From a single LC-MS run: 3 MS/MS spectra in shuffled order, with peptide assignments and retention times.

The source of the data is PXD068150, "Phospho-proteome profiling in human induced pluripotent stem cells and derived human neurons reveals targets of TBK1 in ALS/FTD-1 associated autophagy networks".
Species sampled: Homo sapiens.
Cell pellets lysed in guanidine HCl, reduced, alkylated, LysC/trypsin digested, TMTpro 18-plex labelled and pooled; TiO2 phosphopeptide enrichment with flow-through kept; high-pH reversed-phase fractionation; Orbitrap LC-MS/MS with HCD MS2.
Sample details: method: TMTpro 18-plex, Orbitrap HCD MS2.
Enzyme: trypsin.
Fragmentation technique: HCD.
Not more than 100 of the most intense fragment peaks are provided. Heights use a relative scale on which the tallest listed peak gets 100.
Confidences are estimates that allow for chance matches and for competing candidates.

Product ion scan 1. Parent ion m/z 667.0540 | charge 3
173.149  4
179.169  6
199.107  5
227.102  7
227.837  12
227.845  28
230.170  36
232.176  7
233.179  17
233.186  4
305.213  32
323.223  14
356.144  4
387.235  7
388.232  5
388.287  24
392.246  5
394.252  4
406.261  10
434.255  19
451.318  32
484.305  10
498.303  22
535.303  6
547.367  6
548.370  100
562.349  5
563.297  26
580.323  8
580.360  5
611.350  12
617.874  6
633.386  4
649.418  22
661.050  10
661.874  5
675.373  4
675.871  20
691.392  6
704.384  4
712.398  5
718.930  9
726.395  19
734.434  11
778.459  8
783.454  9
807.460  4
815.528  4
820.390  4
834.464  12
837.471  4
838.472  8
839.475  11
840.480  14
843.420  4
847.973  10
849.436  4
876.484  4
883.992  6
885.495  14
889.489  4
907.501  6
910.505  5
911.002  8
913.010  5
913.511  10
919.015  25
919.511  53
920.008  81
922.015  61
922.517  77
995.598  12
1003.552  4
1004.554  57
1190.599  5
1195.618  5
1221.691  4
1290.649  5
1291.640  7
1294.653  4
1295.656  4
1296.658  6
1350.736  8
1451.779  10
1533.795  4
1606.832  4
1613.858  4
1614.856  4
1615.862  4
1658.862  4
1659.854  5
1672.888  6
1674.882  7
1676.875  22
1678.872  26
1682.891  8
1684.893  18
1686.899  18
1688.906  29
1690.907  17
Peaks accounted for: 305.213 is whole tag | 356.144 is int. PEE | 406.261 is a1 | 434.255 is b1 | 451.318 is y1 | 498.303 is b3^2 | 535.303 is a2 | 548.370 is y2 | 563.297 is b2 | 611.350 is b5^2 | 649.418 is y3 | 661.050 is p-H2O^3 | 675.871 is b6^2 | 718.930 is y7^2 | 726.395 is b7^2 | 778.459 is y4 | 783.454 is y8^2 | 889.489 is y5-H2O | 907.501 is y5 | 995.598 is b3 | 1004.554 is y6 | 1221.691 is b5 | 1350.736 is b6 | 1451.779 is b7
Candidate: [TMTpro]-EEK[TMTpro]PEETPK[TMTpro]
Certainty: 99%
Lower-ranked matches: none
Eluted at 96.8 min

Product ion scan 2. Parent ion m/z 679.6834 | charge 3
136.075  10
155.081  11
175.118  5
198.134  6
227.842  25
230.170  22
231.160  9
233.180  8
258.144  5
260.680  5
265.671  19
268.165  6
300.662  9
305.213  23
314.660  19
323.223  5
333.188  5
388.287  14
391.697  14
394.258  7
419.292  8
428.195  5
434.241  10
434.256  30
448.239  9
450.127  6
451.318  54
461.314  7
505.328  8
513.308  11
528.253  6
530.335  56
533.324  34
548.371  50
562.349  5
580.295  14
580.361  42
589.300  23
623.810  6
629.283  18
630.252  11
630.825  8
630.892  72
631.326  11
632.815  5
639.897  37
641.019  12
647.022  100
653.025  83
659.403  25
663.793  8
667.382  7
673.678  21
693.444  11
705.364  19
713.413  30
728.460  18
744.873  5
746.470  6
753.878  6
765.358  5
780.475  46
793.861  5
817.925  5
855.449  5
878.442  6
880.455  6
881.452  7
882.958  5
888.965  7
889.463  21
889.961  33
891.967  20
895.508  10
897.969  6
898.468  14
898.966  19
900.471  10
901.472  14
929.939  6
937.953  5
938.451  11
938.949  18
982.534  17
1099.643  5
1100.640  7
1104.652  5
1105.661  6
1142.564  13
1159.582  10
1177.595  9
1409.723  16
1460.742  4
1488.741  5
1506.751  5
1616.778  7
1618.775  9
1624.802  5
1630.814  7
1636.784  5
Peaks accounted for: 231.160 is b1^2 | 265.671 is b2-H3PO4^2 | 268.165 is int. PGL | 305.213 is whole tag | 314.660 is b2^2 | 391.697 is b4^2 | 428.195 is int. PGLC[Carbamidomethyl] | 448.239 is b5^2 | 450.127 is int. C[Carbamidomethyl]SDS | 451.318 is y1 | 461.314 is b1 | 528.253 is b6^2 | 530.335 is b2-H3PO4 | 562.349 is y2-H2O | 580.295 is b8-H3PO4^2 | 580.361 is y2 | 623.810 is b9-H3PO4^2 | 629.283 is b8^2 | 630.252 is int. PGLC[Carbamidomethyl]SD | 647.022 is p-H3PO4^3 | 663.793 is b9-H2O^2 | 673.678 is p-H2O^3 | 693.444 is y3 | 705.364 is y10^2 | 744.873 is b11-H3PO4^2 | 765.358 is b4-NH3 | 780.475 is y4 | 793.861 is b11^2 | 878.442 is b5-NH3 | 895.508 is y5 | 982.534 is y6 | 1142.564 is y7 | 1159.582 is b8-H3PO4 | 1409.723 is y10 | 1488.741 is b11-H3PO4
Candidate: [TMTpro]-RS[Phospho]PGLC[Carbamidomethyl]SDSLEK[TMTpro]
Certainty: 99%
Lower-ranked matches: none
Eluted at 119.9 min

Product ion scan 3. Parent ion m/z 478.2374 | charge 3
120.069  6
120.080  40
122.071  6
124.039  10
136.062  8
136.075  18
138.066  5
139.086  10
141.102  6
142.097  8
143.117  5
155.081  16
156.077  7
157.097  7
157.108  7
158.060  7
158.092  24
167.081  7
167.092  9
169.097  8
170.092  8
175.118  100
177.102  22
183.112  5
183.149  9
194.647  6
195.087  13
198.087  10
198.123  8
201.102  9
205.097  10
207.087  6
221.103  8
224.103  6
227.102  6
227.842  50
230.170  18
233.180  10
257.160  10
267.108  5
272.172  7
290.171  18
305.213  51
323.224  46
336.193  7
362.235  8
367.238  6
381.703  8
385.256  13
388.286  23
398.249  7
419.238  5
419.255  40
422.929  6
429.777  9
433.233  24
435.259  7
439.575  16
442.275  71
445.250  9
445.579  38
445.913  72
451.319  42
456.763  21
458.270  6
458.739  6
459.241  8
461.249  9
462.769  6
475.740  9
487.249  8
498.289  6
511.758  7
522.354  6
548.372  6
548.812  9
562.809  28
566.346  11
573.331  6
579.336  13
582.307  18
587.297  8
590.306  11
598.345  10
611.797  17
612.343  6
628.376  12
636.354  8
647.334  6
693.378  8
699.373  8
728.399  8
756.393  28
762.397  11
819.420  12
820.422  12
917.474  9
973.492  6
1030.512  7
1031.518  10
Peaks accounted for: 157.108 is y1-H2O | 158.092 is y1-NH3 | 175.118 is y1 | 290.171 is y5^2 | 305.213 is whole tag | 362.235 is b1 | 381.703 is y8-H3PO4^2 | 385.256 is y3 | 419.255 is b2 | 442.275 is y4 | 445.579 is p-H3PO4^3 | 458.739 is y10-H3PO4^2 | 475.740 is b9-H3PO4^2 | 487.249 is y11-H3PO4^2 | 573.331 is b4 | 579.336 is y5 | 636.354 is y6 | 693.378 is y7 | 699.373 is b6-H3PO4 | 756.393 is b7-H3PO4 | 762.397 is y8-H3PO4 | 819.420 is y9-H3PO4 | 820.422 is y9-H3PO4 isotope | 973.492 is y11-H3PO4
Candidate: [TMTpro]-GGPGS[Phospho]GGHGPLR
Certainty: 99%
Lower-ranked matches: none
Eluted at 81.8 min